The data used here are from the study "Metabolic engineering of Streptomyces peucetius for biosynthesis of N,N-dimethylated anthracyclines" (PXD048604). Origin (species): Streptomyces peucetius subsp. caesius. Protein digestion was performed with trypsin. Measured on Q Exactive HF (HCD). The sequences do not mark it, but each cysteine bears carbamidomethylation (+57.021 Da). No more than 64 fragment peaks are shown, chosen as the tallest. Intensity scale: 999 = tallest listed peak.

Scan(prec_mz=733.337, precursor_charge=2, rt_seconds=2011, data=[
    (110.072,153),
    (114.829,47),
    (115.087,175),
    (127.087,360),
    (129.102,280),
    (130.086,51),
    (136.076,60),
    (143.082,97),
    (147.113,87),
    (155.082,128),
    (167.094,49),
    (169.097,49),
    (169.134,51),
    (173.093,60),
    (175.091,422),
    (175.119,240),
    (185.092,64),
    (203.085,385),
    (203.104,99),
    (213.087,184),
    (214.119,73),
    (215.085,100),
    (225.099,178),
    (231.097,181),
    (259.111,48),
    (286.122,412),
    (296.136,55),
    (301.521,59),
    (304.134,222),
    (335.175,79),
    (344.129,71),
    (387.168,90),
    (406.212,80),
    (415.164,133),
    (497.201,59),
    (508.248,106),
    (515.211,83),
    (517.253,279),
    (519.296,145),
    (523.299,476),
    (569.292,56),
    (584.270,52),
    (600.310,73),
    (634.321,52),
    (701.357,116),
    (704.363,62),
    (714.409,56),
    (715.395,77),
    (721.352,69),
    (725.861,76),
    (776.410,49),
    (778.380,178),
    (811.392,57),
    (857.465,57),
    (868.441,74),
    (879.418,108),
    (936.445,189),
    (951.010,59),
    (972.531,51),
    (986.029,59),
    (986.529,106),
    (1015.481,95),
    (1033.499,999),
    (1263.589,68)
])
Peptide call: AMTEPGTGSDLAGMK
Estimated probability: 99%
Formula: C59H100N16O23S2
Theoretical neutral mass: 1464.6589 Da
Bond coverage: 12 of 14
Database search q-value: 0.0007
Precursor neutral mass: 1464.659 Da
Cleavage: one end was not made by the enzyme
Residues the ladder does not order: A1-M2, G13-M14
Peak labels: 127.087: int(PG-28); 129.102: y(1)-18; 130.086: y(1)-17; 147.113: y(1); 155.082: int(PG); 175.091: a(2); 203.085: b(2); 203.104: int(TE-28); 213.087: int(TE-18); 231.097: int(TE); 286.122: b(3)-18; 304.134: b(3); 335.175: y(3); 406.212: y(4); 415.164: b(4)-18; 508.248: y(11)-18^2; 515.211: int(PGTGSD); 517.253: y(11)^2; 519.296: y(5); 634.321: y(6); 721.352: y(7); 778.380: y(8); 879.418: y(9); 936.445: y(10); 1015.481: y(11)-18; 1033.499: y(11); 1263.589: y(13)